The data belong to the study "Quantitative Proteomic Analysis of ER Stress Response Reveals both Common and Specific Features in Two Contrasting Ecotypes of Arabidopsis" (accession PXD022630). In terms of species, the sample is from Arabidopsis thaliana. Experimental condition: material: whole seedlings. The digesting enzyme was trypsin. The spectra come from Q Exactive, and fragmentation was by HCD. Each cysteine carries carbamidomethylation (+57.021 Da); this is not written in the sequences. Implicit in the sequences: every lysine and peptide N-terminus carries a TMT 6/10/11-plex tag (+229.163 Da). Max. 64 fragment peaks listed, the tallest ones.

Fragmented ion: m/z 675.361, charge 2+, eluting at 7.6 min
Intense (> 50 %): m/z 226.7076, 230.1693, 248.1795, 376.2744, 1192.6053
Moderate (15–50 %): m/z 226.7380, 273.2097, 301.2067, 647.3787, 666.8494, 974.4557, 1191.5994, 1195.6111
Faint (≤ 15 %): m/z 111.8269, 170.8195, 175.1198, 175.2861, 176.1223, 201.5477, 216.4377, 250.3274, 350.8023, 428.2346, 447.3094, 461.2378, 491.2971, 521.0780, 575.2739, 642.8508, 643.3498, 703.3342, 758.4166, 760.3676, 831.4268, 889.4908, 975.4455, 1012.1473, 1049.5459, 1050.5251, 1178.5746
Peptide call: ACNQGVDK
P(correct): 0.99
PTMs: only the fixed ones
Calculated mass: 1348.7175 Da
Cleavages seen: 7 of 7
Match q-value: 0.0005
Observed mass: 1348.707 Da
Peak assignments:
230.1693  whole tag
273.2097  a1
301.2067  b1
376.2744  y1
461.2378  b2
491.2971  y2
575.2739  b3
647.3787  y4
666.8494  precursor-17^2+
703.3342  b4
758.4166  y5-17
760.3676  b5
889.4908  y6
974.4557  b7
975.4455  b7 iso1
1049.5459  y7